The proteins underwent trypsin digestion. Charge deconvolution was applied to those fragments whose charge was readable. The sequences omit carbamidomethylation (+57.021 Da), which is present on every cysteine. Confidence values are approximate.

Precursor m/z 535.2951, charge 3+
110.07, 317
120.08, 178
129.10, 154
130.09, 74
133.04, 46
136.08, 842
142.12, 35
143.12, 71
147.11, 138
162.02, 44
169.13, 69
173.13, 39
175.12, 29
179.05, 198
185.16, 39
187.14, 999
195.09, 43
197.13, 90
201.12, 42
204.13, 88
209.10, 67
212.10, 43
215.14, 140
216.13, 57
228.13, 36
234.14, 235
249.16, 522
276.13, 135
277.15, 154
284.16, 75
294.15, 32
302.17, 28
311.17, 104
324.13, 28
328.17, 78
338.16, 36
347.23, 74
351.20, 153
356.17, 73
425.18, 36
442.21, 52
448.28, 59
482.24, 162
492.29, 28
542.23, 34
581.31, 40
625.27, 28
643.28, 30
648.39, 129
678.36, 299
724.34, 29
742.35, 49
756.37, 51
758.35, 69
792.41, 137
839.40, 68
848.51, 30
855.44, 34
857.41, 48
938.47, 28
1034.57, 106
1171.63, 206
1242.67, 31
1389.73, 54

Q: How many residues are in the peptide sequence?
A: Peptide length = 15 residues.

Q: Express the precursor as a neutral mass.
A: It is 1602.863 Da, since (m/z − 1.00728) × 3 gives that value.

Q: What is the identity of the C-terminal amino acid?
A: Lysine, written K.

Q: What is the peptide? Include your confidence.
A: TLFAHGETVISTLSK
Est. probability: 99%
Other possibilities: -

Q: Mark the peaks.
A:
| m/z | ion |
|---|---|
| 187.14 | a2 |
| 110.07 | immonium H |
| 234.14 | y2 |
| 1171.63 | y11 |
| 120.08 | immonium F |
| 129.10 | y1-H2O |
| 215.14 | b2 |
| 147.11 | y1 |
| 648.39 | y6 |
| 1034.57 | y10 |
| 197.13 | b2-H2O |
| 284.16 | internal-IST-H2O |
| 347.23 | y3 |
| 130.09 | y1-NH3 |
| 356.17 | internal-FAH |
| 839.40 | b8-H2O |
| 209.10 | internal-AH |
| 448.28 | y4 |
| 216.13 | y2-H2O |
| 1389.73 | y13 |
| 756.37 | b7 |
| 195.09 | internal-HG |
| 201.12 | internal-TV |
| 173.13 | internal-TV-CO |
| 1242.67 | y12 |
| 848.51 | y8 |
| 938.47 | b9-H2O |
| 324.13 | internal-HGE |
| 302.17 | internal-IST |